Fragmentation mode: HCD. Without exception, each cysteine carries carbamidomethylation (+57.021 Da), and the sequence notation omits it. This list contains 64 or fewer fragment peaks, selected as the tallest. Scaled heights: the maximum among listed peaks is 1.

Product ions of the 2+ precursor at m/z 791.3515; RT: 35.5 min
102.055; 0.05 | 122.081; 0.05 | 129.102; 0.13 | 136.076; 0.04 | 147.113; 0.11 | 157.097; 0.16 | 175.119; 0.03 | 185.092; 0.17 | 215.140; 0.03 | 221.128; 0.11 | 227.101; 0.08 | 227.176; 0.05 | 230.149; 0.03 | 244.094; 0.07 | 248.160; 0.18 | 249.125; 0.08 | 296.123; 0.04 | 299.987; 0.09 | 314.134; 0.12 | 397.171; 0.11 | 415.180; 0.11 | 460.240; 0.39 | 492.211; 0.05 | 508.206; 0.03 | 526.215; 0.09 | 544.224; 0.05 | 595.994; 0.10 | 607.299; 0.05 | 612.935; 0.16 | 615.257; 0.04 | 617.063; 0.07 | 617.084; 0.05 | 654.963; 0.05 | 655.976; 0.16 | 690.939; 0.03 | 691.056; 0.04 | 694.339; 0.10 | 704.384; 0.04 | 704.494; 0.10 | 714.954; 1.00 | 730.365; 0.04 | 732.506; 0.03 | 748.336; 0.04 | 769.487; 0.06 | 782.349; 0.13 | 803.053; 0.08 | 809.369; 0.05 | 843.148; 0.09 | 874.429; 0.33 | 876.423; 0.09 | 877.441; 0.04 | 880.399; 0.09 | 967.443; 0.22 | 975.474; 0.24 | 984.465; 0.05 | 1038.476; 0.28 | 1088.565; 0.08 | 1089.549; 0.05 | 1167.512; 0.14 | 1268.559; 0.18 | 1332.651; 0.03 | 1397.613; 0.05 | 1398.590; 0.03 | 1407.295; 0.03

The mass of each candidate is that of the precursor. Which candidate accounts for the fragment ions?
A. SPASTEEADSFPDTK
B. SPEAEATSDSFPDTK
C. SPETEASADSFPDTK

Option C: SPETEASADSFPDTK.

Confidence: 99%
Peak annotations:
immonium E	102.055
y(1)-H2O	129.102
y(1)	147.113
a(2)	157.097
b(2)	185.092
internal-PE	227.101
y(2)-H2O	230.149
y(2)	248.160
b(3)-H2O	296.123
b(3)	314.134
b(4)-H2O	397.171
b(4)	415.180
y(4)	460.240
b(5)-H2O	526.215
b(5)	544.224
y(5)	607.299
b(6)	615.257
y(6)	694.339
p-H2O++	782.349
y(7)	809.369
y(8)	880.399
y(9)	967.443
y(10)	1038.476
y(11)	1167.512
y(12)	1268.559
y(13)	1397.613